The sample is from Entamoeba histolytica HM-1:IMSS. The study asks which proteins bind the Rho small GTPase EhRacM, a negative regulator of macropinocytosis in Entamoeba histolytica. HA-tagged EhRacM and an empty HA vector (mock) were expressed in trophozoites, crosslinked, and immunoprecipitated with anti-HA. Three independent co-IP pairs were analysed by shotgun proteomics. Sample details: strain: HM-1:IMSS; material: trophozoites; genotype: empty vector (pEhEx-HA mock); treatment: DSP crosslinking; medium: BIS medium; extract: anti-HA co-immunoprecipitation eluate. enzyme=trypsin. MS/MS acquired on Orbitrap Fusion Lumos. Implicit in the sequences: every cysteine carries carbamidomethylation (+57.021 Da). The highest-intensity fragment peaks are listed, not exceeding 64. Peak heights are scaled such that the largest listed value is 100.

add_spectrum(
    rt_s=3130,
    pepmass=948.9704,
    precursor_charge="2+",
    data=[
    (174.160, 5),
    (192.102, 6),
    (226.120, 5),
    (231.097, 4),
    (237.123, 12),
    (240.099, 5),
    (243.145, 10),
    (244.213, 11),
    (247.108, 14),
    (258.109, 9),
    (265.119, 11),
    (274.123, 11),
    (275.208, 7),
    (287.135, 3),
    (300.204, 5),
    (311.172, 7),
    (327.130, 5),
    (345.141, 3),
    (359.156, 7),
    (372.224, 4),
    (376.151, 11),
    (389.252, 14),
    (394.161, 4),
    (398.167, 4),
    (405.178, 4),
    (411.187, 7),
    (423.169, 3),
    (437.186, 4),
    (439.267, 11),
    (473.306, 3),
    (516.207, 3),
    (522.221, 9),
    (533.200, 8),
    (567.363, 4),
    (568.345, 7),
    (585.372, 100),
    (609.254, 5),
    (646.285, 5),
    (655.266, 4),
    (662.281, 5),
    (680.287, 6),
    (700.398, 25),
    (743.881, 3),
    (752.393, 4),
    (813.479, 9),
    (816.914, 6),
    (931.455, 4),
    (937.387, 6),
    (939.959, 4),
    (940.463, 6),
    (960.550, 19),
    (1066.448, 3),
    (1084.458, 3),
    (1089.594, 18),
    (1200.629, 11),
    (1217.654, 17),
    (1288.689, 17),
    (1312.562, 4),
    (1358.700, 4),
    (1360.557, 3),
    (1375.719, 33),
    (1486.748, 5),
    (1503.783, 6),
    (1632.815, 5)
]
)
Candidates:
- YTEQSAQEFIDPVNKK	very high, 99%
PTMs: none
Formula: C84H129N21O29
Calculated monoisotopic mass: 1895.9265 Da
Share of listed intensity explained: 83%
Bond coverage: 12 of 15
Source protein: F-actin-capping protein subunit alpha (EHI_033740, C4M3N6)
Protein's organism: Entamoeba histolytica
Precursor neutral mass: 1895.926 Da
Order taken from the database: Y1-T2, P12-V13
Peak assignments: 231.097 is int TE, 237.123 is a2, 240.099 is int EQ-18, 243.145 is int NK, 247.108 is b2-18, 258.109 is int EQ, 265.119 is b2, 275.208 is y2, 287.135 is int QSA, 311.172 is int PVN, 327.130 is int EQS-18, 345.141 is int EQS, 359.156 is int TEQ, 372.224 is y3-17, 376.151 is b3-18, 389.252 is y3, 394.161 is b3, 405.178 is int QEF, 439.267 is int PVNK, 522.221 is b4, 568.345 is y5-17, 585.372 is y5, 609.254 is b5, 662.281 is b6-18, 680.287 is b6, 700.398 is y6, 743.881 is y13-17^2, 752.393 is y13^2, 813.479 is y7, 816.914 is y14^2, 937.387 is b8, 939.959 is prec-18^2, 940.463 is prec-17^2, 960.550 is y8, 1066.448 is b9-18, 1084.458 is b9, 1089.594 is y9, 1200.629 is y10-17, 1217.654 is y10, 1288.689 is y11, 1312.562 is b11, 1358.700 is y12-17, 1375.719 is y12, 1486.748 is y13-17, 1503.783 is y13, 1632.815 is y14